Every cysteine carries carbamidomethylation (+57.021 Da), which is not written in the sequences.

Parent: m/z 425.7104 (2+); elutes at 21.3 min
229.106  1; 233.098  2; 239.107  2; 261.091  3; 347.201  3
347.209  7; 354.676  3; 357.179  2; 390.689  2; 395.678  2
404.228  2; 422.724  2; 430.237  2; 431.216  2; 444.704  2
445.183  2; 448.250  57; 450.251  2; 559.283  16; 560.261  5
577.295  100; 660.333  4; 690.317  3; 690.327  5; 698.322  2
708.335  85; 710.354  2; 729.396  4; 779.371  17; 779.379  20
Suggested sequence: AAMETTAR - almost certain
Explained intensity: 83%; Bonds covered: 5 of 7; Precursor neutral mass: 849.406 Da
Assignments: y3 (347.20) | y4 (448.25) | y5 (577.30) | y6 (708.34) | y6²⁺ (354.68) | y7 (779.37) | y4-H2O (430.24) | y5-H2O (559.28) | y5-NH3 (560.26) | y6-H2O (690.33) | internal ME-CO (233.10) | internal ME (261.09)

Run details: Septimatrevirus and Pbunavirus phages were isolated and characterized for host range against carbapenem-resistant Pseudomonas aeruginosa, cytotoxicity and cocktail stability. Proteomics was used to characterize a purified phage preparation (virion proteins); a single run is deposited. Protease used: trypsin. Which instrument? timsTOF HT.